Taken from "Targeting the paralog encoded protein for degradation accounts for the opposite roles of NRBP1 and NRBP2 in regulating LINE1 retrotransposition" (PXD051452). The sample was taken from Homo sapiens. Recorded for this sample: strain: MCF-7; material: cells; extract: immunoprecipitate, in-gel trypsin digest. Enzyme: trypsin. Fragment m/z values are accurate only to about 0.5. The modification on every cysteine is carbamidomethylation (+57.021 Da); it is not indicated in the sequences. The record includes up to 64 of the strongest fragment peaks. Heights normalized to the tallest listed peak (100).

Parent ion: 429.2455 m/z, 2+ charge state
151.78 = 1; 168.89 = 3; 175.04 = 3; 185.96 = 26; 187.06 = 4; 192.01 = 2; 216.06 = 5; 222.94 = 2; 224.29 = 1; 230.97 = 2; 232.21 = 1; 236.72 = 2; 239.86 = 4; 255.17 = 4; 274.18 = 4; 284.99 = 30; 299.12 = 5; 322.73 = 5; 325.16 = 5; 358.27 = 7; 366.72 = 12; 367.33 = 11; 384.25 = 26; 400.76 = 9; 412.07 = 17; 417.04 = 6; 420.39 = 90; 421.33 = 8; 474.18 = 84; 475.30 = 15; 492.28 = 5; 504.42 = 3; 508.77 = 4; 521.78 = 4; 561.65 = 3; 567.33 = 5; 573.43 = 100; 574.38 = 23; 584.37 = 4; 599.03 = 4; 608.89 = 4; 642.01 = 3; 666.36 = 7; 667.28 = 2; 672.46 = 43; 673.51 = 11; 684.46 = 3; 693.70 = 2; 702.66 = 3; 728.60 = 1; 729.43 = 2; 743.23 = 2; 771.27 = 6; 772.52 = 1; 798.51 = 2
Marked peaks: 175.04 is y1 +R | 274.18 is y2 +V | 417.04 is y3 +E(me) | 474.18 is y4 +G | 573.43 is y5 +V | 672.46 is y6 +V | 185.96 is b2 +AN | 284.99 is b3 +V | 384.25 is b4 +V | 584.37 is b6 +GE(me) | 168.89 is b2-NH3 | 567.33 is b6-NH3 | 666.36 is b7-NH3 | 420.39 is p-H2O++ | 475.30 is y4 13C | 574.38 is y5 13C | 667.28 is b7-NH3 13C | 673.51 is y6 13C
Plausible peptides: {"ANVVGE(me)VR": "good, 90%"}
Intensity explained: 75% | Bond coverage: 6 of 7 | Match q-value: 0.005 | Protein's organism: Homo sapiens